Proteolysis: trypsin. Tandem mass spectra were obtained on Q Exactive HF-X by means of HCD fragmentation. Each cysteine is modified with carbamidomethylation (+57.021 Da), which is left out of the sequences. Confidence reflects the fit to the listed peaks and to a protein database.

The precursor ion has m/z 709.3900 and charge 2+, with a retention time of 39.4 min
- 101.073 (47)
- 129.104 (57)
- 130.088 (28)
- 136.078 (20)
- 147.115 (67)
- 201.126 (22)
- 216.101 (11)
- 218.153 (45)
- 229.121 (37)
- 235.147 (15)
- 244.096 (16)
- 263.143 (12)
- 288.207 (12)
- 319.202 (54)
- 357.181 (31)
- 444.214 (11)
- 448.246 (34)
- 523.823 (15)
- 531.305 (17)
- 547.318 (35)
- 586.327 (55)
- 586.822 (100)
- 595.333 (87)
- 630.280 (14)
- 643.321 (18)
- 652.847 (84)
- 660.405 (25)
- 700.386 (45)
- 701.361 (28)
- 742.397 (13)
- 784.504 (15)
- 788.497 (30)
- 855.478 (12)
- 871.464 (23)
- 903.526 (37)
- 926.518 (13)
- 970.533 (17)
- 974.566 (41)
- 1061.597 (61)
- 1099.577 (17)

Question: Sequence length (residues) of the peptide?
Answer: The peptide has 13 residues.

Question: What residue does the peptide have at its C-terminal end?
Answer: It is lysine (K).

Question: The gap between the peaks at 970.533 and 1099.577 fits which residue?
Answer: A residue mass of 129.043, that of glutamate (E), matches the observed gap of 129.044.

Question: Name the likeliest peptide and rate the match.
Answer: LDQSADKIVETAK - 99%

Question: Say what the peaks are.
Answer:
- y11-NH3++, 586.822
- y11++, 595.333
- y12++, 652.847
- y1, 147.115
- y10, 1061.597
- y1-H2O, 129.104
- y11-H2O++, 586.327
- y3, 319.202
- immonium Q, 101.073
- prec-H2O++, 700.386
- y2, 218.153
- y9, 974.566
- b2, 229.121
- y8, 903.526
- y5, 547.318
- y4, 448.246
- b3, 357.181
- y7, 788.497
- y1-NH3, 130.088
- y6, 660.405
- b8, 871.464
- a2, 201.126
- b9, 970.533
- y10++, 531.305
- b10, 1099.577
- int. DQ, 244.096
- b6, 630.280
- int. QS, 216.101
- b4, 444.214

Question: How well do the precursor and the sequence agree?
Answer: Calculated m/z 709.3803 implies an error of +13.7 ppm.

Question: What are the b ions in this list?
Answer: b2, b3, b4, b6, b8, b9 and b10.

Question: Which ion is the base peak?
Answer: The ion y11-NH3++ accounts for m/z 586.822: the last 11 residues (QSADKIVETAK), charge 2+ after loss of ammonia.

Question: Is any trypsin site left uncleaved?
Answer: The number of missed sites is 1: after K7.